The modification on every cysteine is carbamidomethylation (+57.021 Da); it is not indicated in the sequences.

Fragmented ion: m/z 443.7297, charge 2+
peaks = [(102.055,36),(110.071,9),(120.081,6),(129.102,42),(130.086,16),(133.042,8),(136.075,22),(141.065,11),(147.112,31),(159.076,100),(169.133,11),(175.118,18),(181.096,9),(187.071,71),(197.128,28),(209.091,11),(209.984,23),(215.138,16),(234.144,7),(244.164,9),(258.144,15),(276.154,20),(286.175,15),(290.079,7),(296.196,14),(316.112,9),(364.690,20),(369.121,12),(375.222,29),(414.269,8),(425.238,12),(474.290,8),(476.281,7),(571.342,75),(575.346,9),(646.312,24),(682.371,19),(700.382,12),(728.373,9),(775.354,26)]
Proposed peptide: DAEPVVEK
Match confidence: confident
Chemical formula: C38H63N9O15
Mass error: +0.5 ppm
Matched intensity: 67%
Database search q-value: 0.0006
From protein: Thioredoxin domain-containing protein 17 (LOC116288937, A0A6P8H8U9)
Protein positions: 52-59
Residues the ladder does not order: D1-A2
Identified fragments: 102.055 imm. E, 129.102 y1-H2O, 130.086 y1-NH3, 147.112 y1, 159.076 a2, 169.133 internal PV-CO, 187.071 b2, 197.128 internal PV, 258.144 y2-H2O, 276.154 y2, 286.175 y5²⁺, 296.196 internal PVV, 316.112 b3, 375.222 y3, 425.238 internal EPVV, 474.290 y4, 571.342 y5, 682.371 y6-H2O, 700.382 y6

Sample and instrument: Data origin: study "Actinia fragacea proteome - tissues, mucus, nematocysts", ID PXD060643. Sample organism: Actinia fragacea. Experimental condition: extract: SDT buffer protein extract, trypsin digest. enzyme=trypsin. Note that the instrument was Q Exactive HF.